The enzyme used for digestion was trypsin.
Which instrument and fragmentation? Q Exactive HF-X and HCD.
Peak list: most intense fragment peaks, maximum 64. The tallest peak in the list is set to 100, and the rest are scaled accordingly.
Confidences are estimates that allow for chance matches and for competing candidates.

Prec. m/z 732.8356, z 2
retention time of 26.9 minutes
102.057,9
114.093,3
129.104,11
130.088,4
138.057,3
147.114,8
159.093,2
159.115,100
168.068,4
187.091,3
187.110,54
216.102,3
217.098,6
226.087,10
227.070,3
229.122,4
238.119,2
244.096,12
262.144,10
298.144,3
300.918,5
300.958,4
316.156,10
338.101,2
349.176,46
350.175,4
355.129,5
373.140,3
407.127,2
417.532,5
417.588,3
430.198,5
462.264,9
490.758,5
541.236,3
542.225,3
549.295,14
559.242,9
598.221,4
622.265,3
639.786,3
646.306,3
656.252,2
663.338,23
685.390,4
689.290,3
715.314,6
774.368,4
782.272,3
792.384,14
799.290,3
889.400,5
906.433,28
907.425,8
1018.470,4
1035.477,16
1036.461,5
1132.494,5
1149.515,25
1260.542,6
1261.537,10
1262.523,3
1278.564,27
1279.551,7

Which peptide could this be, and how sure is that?
SVENENENSISDK
ID confidence: 0.99

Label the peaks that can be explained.
147.114: y(1); 262.144: y(2); 349.176: y(3); 462.264: y(4); 549.295: y(5); 663.338: y(6); 792.384: y(7); 906.433: y(8); 1035.477: y(9); 1149.515: y(10); 1278.564: y(11); 639.786: y(11)++; 187.110: b(2); 316.156: b(3); 430.198: b(4); 559.242: b(5); 129.104: y(1)-H2O; 130.088: y(1)-NH3; 646.306: y(6)-NH3; 774.368: y(7)-H2O; 889.400: y(8)-NH3; 1132.494: y(10)-NH3; 1260.542: y(11)-H2O; 1261.537: y(11)-NH3; 298.144: b(3)-H2O; 541.236: b(5)-H2O; 542.225: b(5)-NH3; 656.252: b(6)-NH3; 159.115: a(2); 216.102: int. EN-CO; 226.087: int. EN-H2O; 229.122: int. VE; 244.096: int. EN; 355.129: int. ENE-H2O; 373.140: int. ENE; 102.057: imm E